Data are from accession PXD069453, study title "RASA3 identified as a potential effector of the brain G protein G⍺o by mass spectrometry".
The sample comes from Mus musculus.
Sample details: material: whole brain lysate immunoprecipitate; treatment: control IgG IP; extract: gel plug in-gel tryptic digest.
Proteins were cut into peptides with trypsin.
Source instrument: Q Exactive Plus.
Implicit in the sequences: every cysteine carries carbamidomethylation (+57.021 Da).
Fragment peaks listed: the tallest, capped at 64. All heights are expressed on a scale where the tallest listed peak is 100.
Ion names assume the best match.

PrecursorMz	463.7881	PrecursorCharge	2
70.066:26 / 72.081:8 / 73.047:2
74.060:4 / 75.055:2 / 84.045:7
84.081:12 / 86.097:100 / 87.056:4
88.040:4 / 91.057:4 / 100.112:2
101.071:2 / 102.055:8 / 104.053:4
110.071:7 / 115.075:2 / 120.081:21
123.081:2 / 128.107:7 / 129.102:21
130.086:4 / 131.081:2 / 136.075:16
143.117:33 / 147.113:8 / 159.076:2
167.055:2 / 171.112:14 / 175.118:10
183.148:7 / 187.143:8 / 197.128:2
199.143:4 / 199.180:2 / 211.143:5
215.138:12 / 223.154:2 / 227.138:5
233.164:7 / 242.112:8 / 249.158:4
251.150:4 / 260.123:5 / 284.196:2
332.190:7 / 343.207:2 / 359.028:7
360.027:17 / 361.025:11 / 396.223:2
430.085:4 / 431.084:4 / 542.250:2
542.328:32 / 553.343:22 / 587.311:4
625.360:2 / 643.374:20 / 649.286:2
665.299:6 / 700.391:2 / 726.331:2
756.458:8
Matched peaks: {"Imm-P": 70.07, "Imm-T": 74.06, "Imm-K-NH3": 84.08, "Imm-L/I": 86.10, "y1-H2O": 129.10, "y1-NH3": 130.09, "a2": 143.12, "y1": 147.11, "b2": 171.11, "int(PI-CO)": 183.15, "int(IT-CO)": 187.14, "int(IT-H2O)": 197.13, "int(PI)": 211.14, "int(IT)": 215.14, "b3": 284.20, "y4": 332.19, "int(PIGGA)": 396.22, "y6": 542.33, "y7-H2O": 625.36, "y7": 643.37, "y8": 756.46}
Putative IDs: {"GIITPIGGAK": 0.99}
Elemental formula: C42H75N11O12
Matched intensity: 57%
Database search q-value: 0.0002
Observed mass: 925.562 Da